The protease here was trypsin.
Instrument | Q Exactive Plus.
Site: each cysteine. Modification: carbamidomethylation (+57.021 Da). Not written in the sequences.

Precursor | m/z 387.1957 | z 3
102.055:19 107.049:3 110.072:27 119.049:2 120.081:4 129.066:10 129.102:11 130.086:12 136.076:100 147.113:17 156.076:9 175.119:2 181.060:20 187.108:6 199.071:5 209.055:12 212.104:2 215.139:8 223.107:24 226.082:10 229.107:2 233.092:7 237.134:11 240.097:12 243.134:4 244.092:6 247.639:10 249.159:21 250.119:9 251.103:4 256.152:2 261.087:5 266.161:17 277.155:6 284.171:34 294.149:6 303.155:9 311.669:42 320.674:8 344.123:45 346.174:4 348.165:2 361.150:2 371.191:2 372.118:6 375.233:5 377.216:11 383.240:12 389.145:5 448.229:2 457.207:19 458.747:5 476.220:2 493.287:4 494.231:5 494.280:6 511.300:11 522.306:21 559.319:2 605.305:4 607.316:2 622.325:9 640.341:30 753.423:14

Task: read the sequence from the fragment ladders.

The precursor at m/z 387.1957 with charge 3+ has a neutral mass of 1158.565 Da.

y ladder (C-terminus first), start = water + proton (19.018):
y1 147.113: +128.095 = K
y2 284.171: +137.058 = H
y3 383.240: +99.069 = V
y4 511.300: +128.060 = Q
y5 640.341: +129.041 = E
y6 753.423: +113.082 = L/I
Step from the final y ion to the whole peptide (MH+): 406.15 = an unresolved gap

The steps fix (406.15 Da)LEQVHK, where a mass stands for residues that they leave open. Leu and Ile weigh the same, so both are written L.

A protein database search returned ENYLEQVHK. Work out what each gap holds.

The gap of 406.15 is ENY, calculated 406.149.
The whole peptide comes to 1158.567 Da, against 1158.565 measured.

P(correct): 99%
Annotation: a1 (102.06); imm H (110.07); y1-H2O (129.10); y1-NH3 (130.09); imm Y (136.08); y1 (147.11); internal LE-CO (215.14); b2-H2O (226.08); internal VH (237.13); internal LE (243.13); b2 (244.09); y4-NH3 2+ (247.64); internal YL-CO (249.16); y4 2+ (256.15); y2-H2O (266.16); internal YL (277.16); y2 (284.17); y5-H2O 2+ (311.67); y5 2+ (320.67); internal LEQ (371.19); y6 2+ (377.22); y3 (383.24); b3-H2O (389.15); y7 2+ (458.75); y4-H2O (493.29); internal EQVH (494.23); y4 (511.30); y5-H2O (622.33); y5 (640.34); y6 (753.42)